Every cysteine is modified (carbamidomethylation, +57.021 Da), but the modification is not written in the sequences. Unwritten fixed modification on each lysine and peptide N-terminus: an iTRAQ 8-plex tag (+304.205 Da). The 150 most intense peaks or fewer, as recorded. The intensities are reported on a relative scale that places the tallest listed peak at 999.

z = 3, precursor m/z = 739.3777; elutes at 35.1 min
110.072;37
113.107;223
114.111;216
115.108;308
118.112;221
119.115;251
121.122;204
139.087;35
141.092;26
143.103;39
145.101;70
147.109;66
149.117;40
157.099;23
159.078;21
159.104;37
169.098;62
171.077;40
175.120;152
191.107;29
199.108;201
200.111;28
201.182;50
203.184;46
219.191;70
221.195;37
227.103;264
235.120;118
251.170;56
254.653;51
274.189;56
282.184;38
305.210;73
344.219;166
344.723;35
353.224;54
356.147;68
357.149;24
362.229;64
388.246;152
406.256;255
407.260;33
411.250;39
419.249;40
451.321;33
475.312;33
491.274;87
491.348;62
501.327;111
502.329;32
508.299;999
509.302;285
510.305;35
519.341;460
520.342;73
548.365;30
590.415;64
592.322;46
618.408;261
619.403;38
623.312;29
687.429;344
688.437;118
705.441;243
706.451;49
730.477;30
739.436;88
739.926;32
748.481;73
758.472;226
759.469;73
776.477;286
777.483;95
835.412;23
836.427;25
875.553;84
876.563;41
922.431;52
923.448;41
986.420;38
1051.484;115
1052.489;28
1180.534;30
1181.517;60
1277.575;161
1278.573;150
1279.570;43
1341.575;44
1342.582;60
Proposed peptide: TLVSAVPEESEM[Oxidation]DPHVR
Est. probability: 0.99
Next best: none close
Modifications: oxidation on M12; Chemical formula: C87[13C]7H154N25[15N]O33S; Theoretical neutral mass: 2215.1098 Da; Precursor error: +0.7 ppm; Matched intensity: 79%; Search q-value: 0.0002; Protein match: Dedicator of cytokinesis 7 (DOCK7, A0A452FQC4); Protein positions: 86-102; Precursor neutral mass: 2215.111 Da
Fragment ions:
- 110.072: imm(H)
- 113.107: reporter
- 114.111: reporter
- 115.108: reporter
- 118.112: reporter
- 119.115: reporter
- 121.122: reporter
- 159.078: SA internal
- 175.120: y1
- 199.108: PE-CO internal
- 200.111: PE-CO internal+i
- 227.103: PE internal
- 235.120: PH internal
- 254.653: y4²⁺
- 274.189: y2
- 305.210: tag ion
- 356.147: PEE internal
- 357.149: PEE internal+i
- 406.256: b1
- 407.260: b1+i
- 411.250: y3
- 491.274: y4-NH3
- 491.348: a2
- 501.327: b2-H2O
- 502.329: b2-H2O+i
- 508.299: y4
- 509.302: y4+i
- 510.305: y4+2i
- 519.341: b2
- 520.342: b2+i
- 590.415: a3
- 618.408: b3
- 687.429: b4-H2O
- 688.437: b4-H2O+i
- 705.441: b4
- 758.472: b5-H2O
- 759.469: b5-H2O+i
- 776.477: b5
- 777.483: b5+i
- 875.553: b6
- 876.563: b6+i
- 922.431: y8-CH4SO
- 986.420: y8
- 1051.484: y9-CH4SO
- 1052.489: y9-CH4SO+i
- 1277.575: y11-CH4SO
- 1278.573: y11-CH4SO+i
- 1279.570: y11-CH4SO+2i
- 1341.575: y11
- 1342.582: y11+i

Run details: Derived from Capra hircus. Experimental condition: strain: Anhui white goat; material: ovary; itraq mix: prepubertal and pubertal ovaries. Digest: trypsin. Tandem mass spectra were obtained on Q Exactive HF.